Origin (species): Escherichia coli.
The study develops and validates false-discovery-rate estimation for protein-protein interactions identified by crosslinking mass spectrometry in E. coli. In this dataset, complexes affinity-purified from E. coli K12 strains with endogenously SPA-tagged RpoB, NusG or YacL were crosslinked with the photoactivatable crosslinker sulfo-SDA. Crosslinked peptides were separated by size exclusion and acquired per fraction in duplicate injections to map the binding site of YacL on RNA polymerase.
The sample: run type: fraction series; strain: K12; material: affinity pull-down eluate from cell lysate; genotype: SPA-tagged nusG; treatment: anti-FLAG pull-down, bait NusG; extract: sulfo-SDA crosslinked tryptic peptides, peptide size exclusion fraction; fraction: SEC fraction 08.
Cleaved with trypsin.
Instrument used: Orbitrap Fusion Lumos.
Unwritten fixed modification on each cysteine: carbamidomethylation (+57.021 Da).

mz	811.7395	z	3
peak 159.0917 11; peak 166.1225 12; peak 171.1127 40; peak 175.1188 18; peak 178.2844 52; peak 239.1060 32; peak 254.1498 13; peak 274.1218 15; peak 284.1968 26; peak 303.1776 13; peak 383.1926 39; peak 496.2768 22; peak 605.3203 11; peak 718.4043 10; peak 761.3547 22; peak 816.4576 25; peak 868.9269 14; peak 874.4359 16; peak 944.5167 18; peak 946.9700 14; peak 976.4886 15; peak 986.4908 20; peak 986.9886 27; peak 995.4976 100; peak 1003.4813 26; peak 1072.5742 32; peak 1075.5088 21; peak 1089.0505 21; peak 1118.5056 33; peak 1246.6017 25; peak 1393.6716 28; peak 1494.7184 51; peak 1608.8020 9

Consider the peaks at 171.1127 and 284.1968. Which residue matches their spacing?
A gap of 113.0841 fits leucine or isoleucine (L/I), residue mass 113.0841.

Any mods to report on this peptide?
Modifications to report: none.

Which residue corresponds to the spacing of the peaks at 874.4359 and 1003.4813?
It works out to 129.0454, which fits glutamate (E) (residue mass 129.0426).

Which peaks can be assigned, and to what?
  995.4976 y17^2
  1494.7184 y12
  171.1127 b2
  383.1926 int. PGVE
  1118.5056 y9
  1393.6716 y11
  986.9886 y17-NH3^2
  284.1968 b3
  1003.4813 y8
  1246.6017 y10
  761.3547 y6
  496.2768 int. PGVEI
  1075.5088 y18^2
  986.4908 y17-H2O^2
  175.1188 y1
  874.4359 y7
  274.1218 int. LC
  868.9269 y14^2
  946.9700 y16^2
  254.1498 int. PGV
  303.1776 y2

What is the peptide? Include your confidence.
  AVLCPGVEITFKDEINNTEQR (0.99)

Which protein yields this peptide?
DNA topoisomerase 4 subunit B (parE, P20083), residues 192 to 212.